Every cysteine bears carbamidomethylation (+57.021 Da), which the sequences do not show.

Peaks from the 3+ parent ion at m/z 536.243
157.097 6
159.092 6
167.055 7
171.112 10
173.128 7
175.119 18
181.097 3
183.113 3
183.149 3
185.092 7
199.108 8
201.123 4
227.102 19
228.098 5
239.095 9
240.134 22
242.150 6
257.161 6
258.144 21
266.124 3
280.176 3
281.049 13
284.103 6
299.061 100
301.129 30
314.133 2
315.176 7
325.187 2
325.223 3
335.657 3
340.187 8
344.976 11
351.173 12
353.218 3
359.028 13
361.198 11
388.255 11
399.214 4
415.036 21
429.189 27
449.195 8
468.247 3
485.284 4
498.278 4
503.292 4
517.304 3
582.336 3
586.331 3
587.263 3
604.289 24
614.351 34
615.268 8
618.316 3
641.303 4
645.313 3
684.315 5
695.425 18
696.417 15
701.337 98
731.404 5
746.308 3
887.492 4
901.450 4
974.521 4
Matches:
1) YHQWMCSPELQK, probability 0.99
Molecular formula: C71H103N19O20S2
Calculated mass: 1605.7068 Da
Bonds covered: 6 of 11
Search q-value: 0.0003
Order not fixed by the main ion series: Y1-H2, C6-S7, P8-E9, L10-K12
Fragment matches:
157.097 6 unassigned
159.092 6 Imm-W
167.055 7 unassigned
171.112 10 unassigned
173.128 7 unassigned
175.119 18 unassigned
181.097 3 unassigned
183.113 3 unassigned
183.149 3 unassigned
185.092 7 unassigned
199.108 8 unassigned
201.123 4 unassigned
227.102 19 unassigned
228.098 5 unassigned
239.095 9 unassigned
240.134 22 unassigned
242.150 6 unassigned
257.161 6 y2-H2O
258.144 21 y2-NH3
266.124 3 unassigned
280.176 3 unassigned
281.049 13 unassigned
284.103 6 unassigned
299.061 100 unassigned
301.129 30 b2
314.133 2 unassigned
315.176 7 unassigned
325.187 2 unassigned
325.223 3 unassigned
335.657 3 unassigned
340.187 8 unassigned
344.976 11 unassigned
351.173 12 unassigned
353.218 3 unassigned
359.028 13 unassigned
361.198 11 unassigned
388.255 11 y3
399.214 4 unassigned
415.036 21 unassigned
429.189 27 b3
449.195 8 unassigned
468.247 3 unassigned
485.284 4 unassigned
498.278 4 unassigned
503.292 4 unassigned
517.304 3 unassigned
582.336 3 unassigned
586.331 3 unassigned
587.263 3 unassigned
604.289 24 unassigned
614.351 34 y5
615.268 8 b4
618.316 3 unassigned
641.303 4 unassigned
645.313 3 unassigned
684.315 5 unassigned
695.425 18 unassigned
696.417 15 unassigned
701.337 98 unassigned
731.404 5 unassigned
746.308 3 b5
887.492 4 unassigned
901.450 4 unassigned
974.521 4 unassigned

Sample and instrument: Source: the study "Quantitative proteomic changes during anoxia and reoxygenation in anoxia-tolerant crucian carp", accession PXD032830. Conditions of this sample: organism: Carassius carassius. The peptides come from proteins digested with trypsin. Acquired on Q Exactive.